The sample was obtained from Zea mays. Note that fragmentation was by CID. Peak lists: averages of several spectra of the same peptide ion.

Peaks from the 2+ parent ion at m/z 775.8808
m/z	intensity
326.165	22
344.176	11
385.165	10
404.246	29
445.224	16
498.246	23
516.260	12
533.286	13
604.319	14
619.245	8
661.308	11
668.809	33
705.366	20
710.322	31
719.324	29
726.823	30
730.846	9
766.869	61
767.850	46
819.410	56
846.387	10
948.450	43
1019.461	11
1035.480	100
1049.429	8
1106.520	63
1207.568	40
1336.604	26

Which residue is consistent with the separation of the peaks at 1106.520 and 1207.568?
The two peaks differ by 101.048; this matches threonine (T), residue mass 101.048.

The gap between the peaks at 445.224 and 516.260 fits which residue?
Observed difference: 71.036. Matching residue: alanine (A). Residue mass: 71.037.

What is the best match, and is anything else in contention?
1. ITETASENTAEGSIK	near certain

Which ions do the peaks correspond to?
y4 404.25
y5 533.29
y6 604.32
y7 705.37
y8 819.41
y9 948.45
y10 1035.48
y11 1106.52
y12 1207.57
y13 1336.60
y13^2 668.81
y14^2 719.32
b3 344.18
b4 445.22
b5 516.26
y14-H2O^2 710.32
b3-H2O 326.17
b5-H2O 498.25
precursor-H2O^2 766.87

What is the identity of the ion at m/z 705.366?
m/z 705.366 is y7: the last 7 residues (TAEGSIK), charge 1+.

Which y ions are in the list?
y4, y5, y6, y7, y8, y9, y10, y11, y12, y13 and y14.

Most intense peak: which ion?
Assignment for m/z 1035.480: y10, i.e. the last 10 residues (SENTAEGSIK), charge 1+.